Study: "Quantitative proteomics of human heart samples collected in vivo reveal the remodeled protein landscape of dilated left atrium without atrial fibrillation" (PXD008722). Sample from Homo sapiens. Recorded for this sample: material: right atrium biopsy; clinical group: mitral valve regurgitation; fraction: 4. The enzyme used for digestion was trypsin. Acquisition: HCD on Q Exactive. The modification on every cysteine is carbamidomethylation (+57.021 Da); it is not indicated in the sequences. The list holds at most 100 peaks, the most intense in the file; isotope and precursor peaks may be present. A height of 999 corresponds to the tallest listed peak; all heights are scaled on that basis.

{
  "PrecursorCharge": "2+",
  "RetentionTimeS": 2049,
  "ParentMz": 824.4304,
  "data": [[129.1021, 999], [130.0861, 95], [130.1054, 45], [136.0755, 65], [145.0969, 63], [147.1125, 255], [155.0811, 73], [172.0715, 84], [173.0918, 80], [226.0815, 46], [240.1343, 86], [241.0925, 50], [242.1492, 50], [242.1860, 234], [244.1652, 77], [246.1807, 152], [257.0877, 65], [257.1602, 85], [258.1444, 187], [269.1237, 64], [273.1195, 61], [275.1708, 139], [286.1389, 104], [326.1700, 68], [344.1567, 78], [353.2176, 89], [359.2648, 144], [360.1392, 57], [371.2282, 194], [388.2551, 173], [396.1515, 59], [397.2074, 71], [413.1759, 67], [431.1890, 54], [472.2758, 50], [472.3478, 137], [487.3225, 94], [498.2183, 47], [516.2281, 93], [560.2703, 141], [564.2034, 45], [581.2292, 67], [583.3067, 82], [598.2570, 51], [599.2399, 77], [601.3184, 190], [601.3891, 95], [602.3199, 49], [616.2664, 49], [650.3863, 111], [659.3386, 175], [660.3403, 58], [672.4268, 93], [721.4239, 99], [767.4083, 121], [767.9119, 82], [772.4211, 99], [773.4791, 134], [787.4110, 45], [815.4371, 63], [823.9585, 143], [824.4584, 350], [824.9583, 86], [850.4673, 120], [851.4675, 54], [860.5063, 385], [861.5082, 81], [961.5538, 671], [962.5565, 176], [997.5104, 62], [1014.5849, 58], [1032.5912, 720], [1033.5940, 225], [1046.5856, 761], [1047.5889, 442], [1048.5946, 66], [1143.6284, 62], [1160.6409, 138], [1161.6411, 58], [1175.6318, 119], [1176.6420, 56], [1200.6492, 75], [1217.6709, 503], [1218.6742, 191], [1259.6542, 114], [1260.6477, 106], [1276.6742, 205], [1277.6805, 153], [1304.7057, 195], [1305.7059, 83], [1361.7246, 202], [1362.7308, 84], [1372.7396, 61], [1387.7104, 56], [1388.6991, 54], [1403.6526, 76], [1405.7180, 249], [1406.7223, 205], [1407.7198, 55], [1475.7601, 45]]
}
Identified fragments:
mz,ion
147.11,y1+ +K
246.18,y2+ +V
359.26,y3+ +L
472.35,y4+ +L
601.39,y5+ +E
672.43,y6+ +A
773.48,y7+ +T
860.51,y8+ +S
961.55,y9+ +T
1032.59,y10+ +A
1160.64,y11+ +Q
1217.67,y12+ +G
1304.71,y13+ +S
1361.72,y14+ +G
1475.76,y15+ +N
173.09,b2+ +AT
344.16,b4+ +NG
431.19,b5+ +S
616.27,b7+ +GQ
129.10,y1-H2O+
130.09,y1-NH3+
472.28,y9-H2O++
1014.58,y10-H2O+
1143.63,y11-NH3+
1200.65,y12-NH3+
155.08,b2-H2O+
269.12,b3-H2O+
413.18,b5-H2O+
598.26,b7-H2O+
599.24,b7-NH3+
145.10,a2+
172.07,int NG
273.12,int TNG
130.11,y1-H2O+ M+1
861.51,y8+ M+1
962.56,y9+ M+1
1033.59,y10+ M+1
1161.64,y11+ M+1
1218.67,y12+ M+1
1305.71,y13+ M+1
1362.73,y14+ M+1
Potential peptides:
1. ATNGSGQATSTAELLVK 99%
Mods: none
Molecular formula: C68H118N20O27
Monoisotopic mass: 1646.8475 Da
Error: -0.8 ppm
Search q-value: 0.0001
Protein match: Titin (TTN, Q8WZ42)
Protein's organism: Homo sapiens
Measured neutral mass: 1646.846 Da
Residues whose order the peaks leave open: A1-T2
Looks chimeric with: LKETEPVEAYVIQK, charge 2, m/z 823.95; its peaks: b2+ 242.19, y2+ 275.17, b3+ 371.23, y3+ 388.26, y4+ 487.32, b5+ 601.32, y5+ 650.39, y6+ 721.42, y7+ 850.47, y9+ 1046.59, y10+ 1175.63, b11+ 1259.65, y11+ 1276.67, b12+ 1372.74, y12+ 1405.72